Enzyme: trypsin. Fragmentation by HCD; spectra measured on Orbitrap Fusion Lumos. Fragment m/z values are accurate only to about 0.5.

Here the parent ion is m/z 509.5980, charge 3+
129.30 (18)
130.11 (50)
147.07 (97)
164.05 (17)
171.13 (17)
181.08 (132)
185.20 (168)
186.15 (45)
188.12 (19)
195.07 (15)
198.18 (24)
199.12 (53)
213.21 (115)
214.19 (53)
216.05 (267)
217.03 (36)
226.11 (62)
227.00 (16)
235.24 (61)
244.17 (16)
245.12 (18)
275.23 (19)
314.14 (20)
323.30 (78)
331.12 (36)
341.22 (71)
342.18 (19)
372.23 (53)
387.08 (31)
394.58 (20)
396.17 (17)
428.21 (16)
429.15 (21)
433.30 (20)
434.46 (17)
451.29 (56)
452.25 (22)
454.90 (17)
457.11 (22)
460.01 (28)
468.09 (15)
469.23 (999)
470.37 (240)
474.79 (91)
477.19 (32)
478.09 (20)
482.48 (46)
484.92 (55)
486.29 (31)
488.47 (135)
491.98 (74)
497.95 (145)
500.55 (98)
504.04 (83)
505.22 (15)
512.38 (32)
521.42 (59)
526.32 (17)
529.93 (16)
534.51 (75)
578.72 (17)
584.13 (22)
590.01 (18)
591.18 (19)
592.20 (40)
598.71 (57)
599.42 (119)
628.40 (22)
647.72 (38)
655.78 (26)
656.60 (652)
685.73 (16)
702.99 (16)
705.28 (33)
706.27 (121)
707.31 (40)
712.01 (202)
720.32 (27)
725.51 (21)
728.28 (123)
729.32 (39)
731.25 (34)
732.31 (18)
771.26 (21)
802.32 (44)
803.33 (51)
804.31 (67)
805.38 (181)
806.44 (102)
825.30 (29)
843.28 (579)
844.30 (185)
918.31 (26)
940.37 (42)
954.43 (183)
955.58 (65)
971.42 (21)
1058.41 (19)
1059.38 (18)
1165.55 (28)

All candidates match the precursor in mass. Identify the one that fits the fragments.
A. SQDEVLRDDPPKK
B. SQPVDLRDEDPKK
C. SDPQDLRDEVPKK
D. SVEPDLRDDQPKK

A

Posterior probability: 0.99
Fragment matches:
- y1, 147.07
- b2-NH3, 199.12
- b2, 216.05
- b3, 331.12
- y3, 372.23
- y4-H2O, 451.29
- b4, 460.01
- y4, 469.23
- y4 iso1, 470.37
- y8(2+), 484.92
- y9(2+), 534.51
- y10(2+), 598.71
- y11(2+), 656.60
- y12(2+), 720.32